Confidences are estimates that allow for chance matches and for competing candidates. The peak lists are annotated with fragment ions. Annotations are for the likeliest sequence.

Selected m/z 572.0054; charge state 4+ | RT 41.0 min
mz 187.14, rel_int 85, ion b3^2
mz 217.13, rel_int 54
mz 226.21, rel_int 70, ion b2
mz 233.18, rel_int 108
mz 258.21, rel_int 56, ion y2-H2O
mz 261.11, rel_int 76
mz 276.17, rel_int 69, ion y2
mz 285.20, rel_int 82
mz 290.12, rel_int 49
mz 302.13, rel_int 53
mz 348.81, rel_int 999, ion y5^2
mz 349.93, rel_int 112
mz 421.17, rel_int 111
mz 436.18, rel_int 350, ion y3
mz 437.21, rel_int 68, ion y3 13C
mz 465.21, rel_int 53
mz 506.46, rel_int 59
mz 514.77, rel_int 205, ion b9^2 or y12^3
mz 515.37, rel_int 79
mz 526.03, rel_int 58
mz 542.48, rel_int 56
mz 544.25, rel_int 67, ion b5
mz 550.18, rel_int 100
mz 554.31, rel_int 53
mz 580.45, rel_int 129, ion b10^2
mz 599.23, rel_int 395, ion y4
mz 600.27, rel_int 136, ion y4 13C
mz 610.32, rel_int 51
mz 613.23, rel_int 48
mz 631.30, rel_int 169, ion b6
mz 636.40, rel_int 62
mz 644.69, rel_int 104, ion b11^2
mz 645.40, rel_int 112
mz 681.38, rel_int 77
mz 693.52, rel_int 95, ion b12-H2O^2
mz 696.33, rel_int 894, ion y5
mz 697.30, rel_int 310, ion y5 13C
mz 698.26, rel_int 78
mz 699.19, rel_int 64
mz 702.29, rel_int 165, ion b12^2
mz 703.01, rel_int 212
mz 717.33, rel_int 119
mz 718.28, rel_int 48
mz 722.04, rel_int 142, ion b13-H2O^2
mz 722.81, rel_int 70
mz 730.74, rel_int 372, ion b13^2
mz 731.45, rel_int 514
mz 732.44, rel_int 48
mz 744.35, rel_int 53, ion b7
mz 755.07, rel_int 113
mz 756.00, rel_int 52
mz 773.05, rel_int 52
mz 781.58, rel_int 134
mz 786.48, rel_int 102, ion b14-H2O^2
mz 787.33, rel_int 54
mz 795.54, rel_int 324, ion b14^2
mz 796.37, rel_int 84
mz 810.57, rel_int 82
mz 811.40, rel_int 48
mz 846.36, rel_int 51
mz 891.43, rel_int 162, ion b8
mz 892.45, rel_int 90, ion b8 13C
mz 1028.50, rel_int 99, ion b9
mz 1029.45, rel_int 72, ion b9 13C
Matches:
  KPFGNSLFHMEDGEPYC[+57.0215]EK | confident, 99%
Modified residues: carbamidomethylation on C17; Chemical formula: C101H145N25O32S2; Mass error: -0.2 ppm; Intensity explained: 64%; Backbone bonds with an ion: 15 of 18; Source protein: LIM domain-binding protein 3 (LDB3, O75112); Residues: 641-659; Organism: Homo sapiens; Observed mass: 2283.992 Da; Order taken from the database: K1-P2, G4-N5, E18-K19

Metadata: Derived from Homo sapiens. Label-free proteomic profiling of healthy human skeletal muscle biopsies from two groups, to describe molecular differences in muscle under physiological conditions. The proteomes of the two groups were compared as part of a combined morphological, transcriptomic and proteomic study. The sample: material: skeletal muscle biopsy; clinical group: healthy (no neuromuscular disorder); extract: whole tissue protein lysate, tryptic digest. Proteins were proteolysed with trypsin. Fragmentation by HCD; spectra measured on Orbitrap Fusion Lumos. Fragment masses are of low resolution, good to about 0.5 m/z.